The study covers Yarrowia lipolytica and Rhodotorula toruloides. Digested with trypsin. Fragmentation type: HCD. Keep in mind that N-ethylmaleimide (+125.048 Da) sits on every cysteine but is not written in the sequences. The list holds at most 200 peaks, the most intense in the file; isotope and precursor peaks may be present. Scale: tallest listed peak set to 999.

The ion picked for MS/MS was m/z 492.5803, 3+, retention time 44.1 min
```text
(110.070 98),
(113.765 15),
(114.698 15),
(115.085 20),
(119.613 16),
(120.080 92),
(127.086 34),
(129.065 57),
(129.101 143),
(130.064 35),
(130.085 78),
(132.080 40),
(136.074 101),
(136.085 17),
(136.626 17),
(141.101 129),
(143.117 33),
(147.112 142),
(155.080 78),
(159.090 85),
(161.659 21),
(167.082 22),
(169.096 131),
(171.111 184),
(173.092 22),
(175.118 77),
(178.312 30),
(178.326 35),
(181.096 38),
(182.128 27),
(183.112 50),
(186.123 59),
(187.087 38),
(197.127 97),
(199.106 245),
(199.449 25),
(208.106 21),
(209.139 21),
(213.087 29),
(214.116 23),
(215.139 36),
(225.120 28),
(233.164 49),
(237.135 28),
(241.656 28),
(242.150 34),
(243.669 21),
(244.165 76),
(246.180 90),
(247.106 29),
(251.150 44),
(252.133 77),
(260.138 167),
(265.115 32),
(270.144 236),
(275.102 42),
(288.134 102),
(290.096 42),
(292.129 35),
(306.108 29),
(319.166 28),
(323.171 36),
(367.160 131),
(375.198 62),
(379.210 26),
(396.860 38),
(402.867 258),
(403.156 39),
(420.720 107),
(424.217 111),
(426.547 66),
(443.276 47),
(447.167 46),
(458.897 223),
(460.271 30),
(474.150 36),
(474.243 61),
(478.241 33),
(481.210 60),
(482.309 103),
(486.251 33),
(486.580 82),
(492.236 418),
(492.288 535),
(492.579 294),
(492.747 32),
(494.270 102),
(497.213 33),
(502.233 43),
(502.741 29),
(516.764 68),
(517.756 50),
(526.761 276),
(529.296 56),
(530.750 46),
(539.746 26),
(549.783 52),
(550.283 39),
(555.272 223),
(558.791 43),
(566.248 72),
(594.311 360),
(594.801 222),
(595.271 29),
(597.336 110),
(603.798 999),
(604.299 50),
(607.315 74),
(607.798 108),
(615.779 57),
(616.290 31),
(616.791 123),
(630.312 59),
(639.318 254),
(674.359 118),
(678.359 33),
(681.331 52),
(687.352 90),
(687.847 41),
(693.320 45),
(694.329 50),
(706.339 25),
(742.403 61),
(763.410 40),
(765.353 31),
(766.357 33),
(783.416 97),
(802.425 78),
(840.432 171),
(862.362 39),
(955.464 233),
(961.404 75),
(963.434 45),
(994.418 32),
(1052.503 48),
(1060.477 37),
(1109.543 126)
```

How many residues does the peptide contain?
14 amino acid residues.

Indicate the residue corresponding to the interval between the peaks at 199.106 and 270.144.
For a gap of 71.038, the match is alanine (A), with residue mass 71.037.

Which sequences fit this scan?
TPAPGPN(deam)GWDHVVK 0.98

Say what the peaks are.
* 110.070 = immonium H
* 127.086 = int. PG-CO
* 129.101 = y1-H2O
* 130.085 = y1-NH3
* 141.101 = int. PA-CO
* 147.112 = y1
* 155.080 = int. PG
* 159.090 = immonium W
* 169.096 = int. PA
* 171.111 = a2
* 181.096 = b2-H2O
* 199.106 = b2
* 209.139 = int. HV-CO
* 213.087 = int. PN(deam)
* 237.135 = int. HV
* 241.656 = y4(2+)
* 242.150 = a3
* 246.180 = y2
* 252.133 = b3-H2O
* 270.144 = b3
* 323.171 = int. PAPG
* 367.160 = int. PGPN(deam)
* 402.867 = y11(3+)
* 420.720 = y7(2+)
* 424.217 = b5
* 426.547 = y12(3+)
* 458.897 = y13(3+)
* 478.241 = y8(2+)
* 482.309 = y4
* 486.580 = precursor-H2O(3+)
* 492.579 = precursor(3+)
* 517.756 = y9-H2O(2+)
* 526.761 = y9(2+)
* 555.272 = y10(2+)
* 566.248 = b11(2+)
* 594.801 = y11-H2O(2+)
* 597.336 = y5
* 603.798 = y11(2+)
* 604.299 = y11(2+) 13C
* 615.779 = b12(2+)
* 630.312 = y12-H2O(2+)
* 639.318 = y12(2+)
* 693.320 = b8
* 783.416 = y6
* 840.432 = y7
* 862.362 = b9-NH3
* 955.464 = y8
* 994.418 = b10
* 1052.503 = y9
* 1109.543 = y10